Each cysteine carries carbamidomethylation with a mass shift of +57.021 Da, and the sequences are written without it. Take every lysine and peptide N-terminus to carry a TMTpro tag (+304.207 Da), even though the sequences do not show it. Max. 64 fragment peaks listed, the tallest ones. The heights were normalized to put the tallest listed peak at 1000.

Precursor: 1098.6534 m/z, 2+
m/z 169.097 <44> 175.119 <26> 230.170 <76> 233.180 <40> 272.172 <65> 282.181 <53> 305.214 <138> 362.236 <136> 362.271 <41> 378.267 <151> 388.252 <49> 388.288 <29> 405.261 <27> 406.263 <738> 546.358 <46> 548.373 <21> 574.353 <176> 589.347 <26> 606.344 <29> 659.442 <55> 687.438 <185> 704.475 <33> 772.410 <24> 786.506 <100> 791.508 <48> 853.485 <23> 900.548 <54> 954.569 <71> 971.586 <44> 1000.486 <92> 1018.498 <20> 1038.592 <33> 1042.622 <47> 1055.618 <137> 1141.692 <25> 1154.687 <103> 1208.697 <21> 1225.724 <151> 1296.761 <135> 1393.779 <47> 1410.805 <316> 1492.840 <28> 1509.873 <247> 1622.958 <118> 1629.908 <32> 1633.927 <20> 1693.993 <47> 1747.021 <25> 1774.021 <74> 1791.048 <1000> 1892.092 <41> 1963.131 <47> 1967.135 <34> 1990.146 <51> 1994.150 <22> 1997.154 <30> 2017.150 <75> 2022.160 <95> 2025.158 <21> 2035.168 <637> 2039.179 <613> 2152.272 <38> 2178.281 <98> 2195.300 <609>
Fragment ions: 175.119 is y1; 272.172 is y2; 704.475 is y3; 791.508 is y4; 954.569 is y5; 1055.618 is y6; 1154.687 is y7; 1225.724 is y8; 1296.761 is y9; 1410.805 is y10; 1509.873 is y11; 1622.958 is y12; 1693.993 is y13; 1791.048 is y14; 406.263 is b1; 574.353 is b3; 687.438 is b4; 786.506 is b5; 900.548 is b6; 971.586 is b7; 1042.622 is b8; 1141.692 is b9; 1492.840 is b12; 1038.592 is y6-NH3; 1208.697 is y8-NH3; 1393.779 is y10-NH3; 1774.021 is y14-NH3; 378.267 is a1; 546.358 is a3; 659.442 is a4; 169.097 is int PA; 282.181 is int PAL; 305.214 is intact tag
Sequence: TPALVNAAVTYSKPR
Conf.: confident, 99%
Modified residues: only the fixed ones | Calculated mass: 2195.2923 Da | Explained intensity: 59% | Bonds covered: 14 of 14 | Protein: ATP synthase F(0) complex subunit g, mitochondrial (ATP5MG, O75964) | Taxon: Homo sapiens | Neutral mass: 2195.292 Da

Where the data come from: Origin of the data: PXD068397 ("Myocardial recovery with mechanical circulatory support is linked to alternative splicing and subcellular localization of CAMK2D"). Sample from Homo sapiens. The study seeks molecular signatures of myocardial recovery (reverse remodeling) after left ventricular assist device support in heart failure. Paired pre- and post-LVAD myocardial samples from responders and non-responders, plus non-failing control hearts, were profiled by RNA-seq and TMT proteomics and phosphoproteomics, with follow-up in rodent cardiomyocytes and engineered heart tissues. The sample was digested using trypsin. The data come from Q Exactive HF-X. Peaks come from MaxQuant's processed lists, in which most multiply charged fragments are given as 1+.